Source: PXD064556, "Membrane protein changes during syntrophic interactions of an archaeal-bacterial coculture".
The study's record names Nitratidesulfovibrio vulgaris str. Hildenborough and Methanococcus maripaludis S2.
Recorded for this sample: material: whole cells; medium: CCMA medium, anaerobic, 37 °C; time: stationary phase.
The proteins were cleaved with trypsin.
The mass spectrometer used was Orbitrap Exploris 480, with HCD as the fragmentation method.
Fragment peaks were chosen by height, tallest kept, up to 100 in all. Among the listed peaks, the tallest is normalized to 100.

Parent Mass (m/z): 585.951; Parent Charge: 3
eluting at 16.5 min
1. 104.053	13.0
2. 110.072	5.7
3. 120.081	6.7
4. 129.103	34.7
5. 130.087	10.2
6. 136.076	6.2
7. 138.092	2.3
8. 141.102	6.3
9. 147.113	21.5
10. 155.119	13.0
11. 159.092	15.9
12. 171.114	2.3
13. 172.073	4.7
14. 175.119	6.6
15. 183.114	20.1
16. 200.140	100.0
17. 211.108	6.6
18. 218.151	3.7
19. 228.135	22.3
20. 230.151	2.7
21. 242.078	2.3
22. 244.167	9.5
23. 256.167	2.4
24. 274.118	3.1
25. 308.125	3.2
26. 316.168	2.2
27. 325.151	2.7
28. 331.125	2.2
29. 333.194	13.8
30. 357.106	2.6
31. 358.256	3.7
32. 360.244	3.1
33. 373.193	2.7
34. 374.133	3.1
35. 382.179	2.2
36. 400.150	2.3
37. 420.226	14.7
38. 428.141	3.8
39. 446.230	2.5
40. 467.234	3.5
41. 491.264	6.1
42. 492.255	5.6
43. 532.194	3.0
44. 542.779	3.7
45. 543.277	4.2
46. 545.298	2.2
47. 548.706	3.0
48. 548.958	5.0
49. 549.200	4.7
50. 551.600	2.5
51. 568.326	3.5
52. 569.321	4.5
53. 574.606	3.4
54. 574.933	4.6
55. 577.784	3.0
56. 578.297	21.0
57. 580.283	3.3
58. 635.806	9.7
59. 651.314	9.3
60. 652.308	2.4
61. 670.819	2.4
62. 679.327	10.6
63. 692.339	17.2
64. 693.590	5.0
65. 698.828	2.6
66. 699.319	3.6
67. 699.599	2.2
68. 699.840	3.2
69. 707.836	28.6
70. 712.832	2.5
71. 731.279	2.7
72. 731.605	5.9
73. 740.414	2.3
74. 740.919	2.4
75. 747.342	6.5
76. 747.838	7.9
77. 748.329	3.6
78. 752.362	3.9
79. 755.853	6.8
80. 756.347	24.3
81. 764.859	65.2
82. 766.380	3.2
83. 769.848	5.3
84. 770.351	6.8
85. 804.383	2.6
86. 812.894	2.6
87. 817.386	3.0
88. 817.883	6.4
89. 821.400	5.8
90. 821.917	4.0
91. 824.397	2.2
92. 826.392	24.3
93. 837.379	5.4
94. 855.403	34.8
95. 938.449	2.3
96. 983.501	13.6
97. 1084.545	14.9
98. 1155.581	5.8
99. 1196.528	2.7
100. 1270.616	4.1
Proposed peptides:
1. NLNGSDATKYNSASWK 99%
Elemental formula: C75H114N22O27
Intensity explained: 66%
Cleavages seen: 15 of 15
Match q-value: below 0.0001
Source protein: Porin (DVU_0799, Q72DY0)
Position in protein: 210-225
Neutral mass: 1754.831 Da
Peak assignments:
- y1-H2O, 129.103
- y1-NH3, 130.087
- immonium Y, 136.076
- y1, 147.113
- immonium W, 159.092
- internal-NG, 172.073
- a2, 200.140
- b2-NH3, 211.108
- b2, 228.135
- internal-TK, 230.151
- internal-SW, 274.118
- y2-NH3, 316.168
- b3-NH3, 325.151
- internal-GSDA, 331.125
- y2, 333.194
- internal-NGSD, 374.133
- y3, 420.226
- y4, 491.264
- y8^2+, 492.255
- y9^2+, 542.779
- y9^2+ isotope, 543.277
- y5, 578.297
- y11^2+, 635.806
- y12-NH3^2+, 670.819
- y12^2+, 679.327
- y6, 692.339
- y13-H2O^2+, 698.828
- y13-NH3^2+, 699.319
- y13^2+, 707.836
- y14-H2O^2+, 755.853
- y14-NH3^2+, 756.347
- y14^2+, 764.859
- y15-NH3^2+, 812.894
- y15^2+, 821.400
- y7, 855.403
- y8, 983.501
- y9, 1084.545
- y10, 1155.581
- y11, 1270.616